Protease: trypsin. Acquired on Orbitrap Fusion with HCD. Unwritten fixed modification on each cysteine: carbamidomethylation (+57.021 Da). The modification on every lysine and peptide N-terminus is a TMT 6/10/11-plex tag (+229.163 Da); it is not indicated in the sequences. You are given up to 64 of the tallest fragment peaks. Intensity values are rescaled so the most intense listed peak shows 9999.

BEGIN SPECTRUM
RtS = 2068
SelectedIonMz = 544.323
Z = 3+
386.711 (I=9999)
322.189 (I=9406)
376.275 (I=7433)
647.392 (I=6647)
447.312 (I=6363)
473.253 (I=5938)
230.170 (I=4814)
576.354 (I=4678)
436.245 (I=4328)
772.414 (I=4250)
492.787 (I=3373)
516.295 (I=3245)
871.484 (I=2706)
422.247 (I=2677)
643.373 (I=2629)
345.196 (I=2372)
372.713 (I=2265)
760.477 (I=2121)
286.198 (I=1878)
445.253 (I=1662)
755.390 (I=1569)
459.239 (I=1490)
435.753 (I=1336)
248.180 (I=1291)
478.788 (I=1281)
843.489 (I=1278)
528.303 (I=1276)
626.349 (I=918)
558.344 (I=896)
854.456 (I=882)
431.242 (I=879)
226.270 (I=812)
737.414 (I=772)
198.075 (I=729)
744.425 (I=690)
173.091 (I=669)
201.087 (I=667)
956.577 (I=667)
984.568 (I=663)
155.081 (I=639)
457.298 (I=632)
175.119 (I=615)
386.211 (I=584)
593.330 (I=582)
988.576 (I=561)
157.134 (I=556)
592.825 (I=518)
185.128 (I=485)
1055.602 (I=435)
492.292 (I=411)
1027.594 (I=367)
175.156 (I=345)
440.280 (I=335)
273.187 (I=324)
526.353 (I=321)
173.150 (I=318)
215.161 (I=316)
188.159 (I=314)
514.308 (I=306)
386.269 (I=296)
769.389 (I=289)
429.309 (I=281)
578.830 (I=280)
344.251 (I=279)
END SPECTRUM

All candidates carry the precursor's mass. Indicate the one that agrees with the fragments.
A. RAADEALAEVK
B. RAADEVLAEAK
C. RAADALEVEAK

Best fit: B
Count of matched b and y ions: 8 for A, 17 for B and 10 for C.

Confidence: confident, 99%
Peak assignments: 157.134 is internal-LA-CO, 173.091 is internal-AE-CO, 185.128 is internal-LA, 201.087 is internal-AE, 230.170 is whole tag, 322.189 is b4++, 376.275 is y1+, 386.269 is b1+, 386.711 is b5++, 429.309 is a2+, 436.245 is b6++, 440.280 is b2-NH3+, 447.312 is y2+, 492.787 is b7++, 528.303 is b8++, 558.344 is y3-H2O+, 576.354 is y3+, 592.825 is b9++, 593.330 is b9++ iso1, 626.349 is b4-NH3+, 643.373 is b4+, 647.392 is y4+, 755.390 is b5-NH3+, 760.477 is y5+, 772.414 is b5+, 843.489 is a6+, 854.456 is b6-NH3+, 871.484 is b6+, 956.577 is a7+, 984.568 is b7+, 1055.602 is b8+